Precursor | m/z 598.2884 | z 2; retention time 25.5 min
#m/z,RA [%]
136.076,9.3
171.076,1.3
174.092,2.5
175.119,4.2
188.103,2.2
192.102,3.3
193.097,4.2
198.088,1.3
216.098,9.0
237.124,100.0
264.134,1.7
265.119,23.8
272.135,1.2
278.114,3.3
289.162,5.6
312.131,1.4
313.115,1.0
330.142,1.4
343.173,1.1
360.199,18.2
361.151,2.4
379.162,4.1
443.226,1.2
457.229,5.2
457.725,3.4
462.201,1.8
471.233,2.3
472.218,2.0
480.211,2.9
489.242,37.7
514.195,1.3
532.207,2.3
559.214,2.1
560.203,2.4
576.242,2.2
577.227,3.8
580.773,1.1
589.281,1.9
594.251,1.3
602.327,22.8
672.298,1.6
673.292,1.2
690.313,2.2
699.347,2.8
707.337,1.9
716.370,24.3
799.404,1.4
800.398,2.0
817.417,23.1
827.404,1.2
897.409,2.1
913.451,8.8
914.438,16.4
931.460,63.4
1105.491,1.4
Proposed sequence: TYNTNIEANR
ID confidence: 99%
Other candidates: nothing close
Molecular formula: C49H78N16O19
Matched intensity: 93%
Protein match: Beta,beta-carotene 15,15'-dioxygenase (BCO1, Q9HAY6)
Location: 78-87
Measured neutral mass: 1194.562 Da
Residues the ladder does not order: T1-Y2
Fragment assignments: {"immonium Y": 136.08, "y1": 175.12, "internal NT-CO": 188.10, "internal NT-H2O": 198.09, "internal NT": 216.10, "a2": 237.12, "b2": 265.12, "y2-NH3": 272.14, "internal YN": 278.11, "y2": 289.16, "internal NTN-H2O": 312.13, "internal NTN": 330.14, "y3-NH3": 343.17, "y3": 360.20, "b3-H2O": 361.15, "b3": 379.16, "internal NTNI": 443.23, "y8-H2O^2+": 457.23, "y8-NH3^2+": 457.73, "b4-H2O": 462.20, "y4-H2O": 471.23, "y4-NH3": 472.22, "b4": 480.21, "y4": 489.24, "b5-H2O": 576.24, "b5-NH3": 577.23, "precursor-H2O^2+": 589.28, "b5": 594.25, "y5": 602.33, "b6-NH3": 690.31, "y6-NH3": 699.35, "b6": 707.34, "y6": 716.37, "y7-H2O": 799.40, "y7-NH3": 800.40, "y7": 817.42, "y8-H2O": 913.45, "y8-NH3": 914.44, "y8": 931.46}

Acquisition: Taxonomy: Homo sapiens. Fragmented using HCD.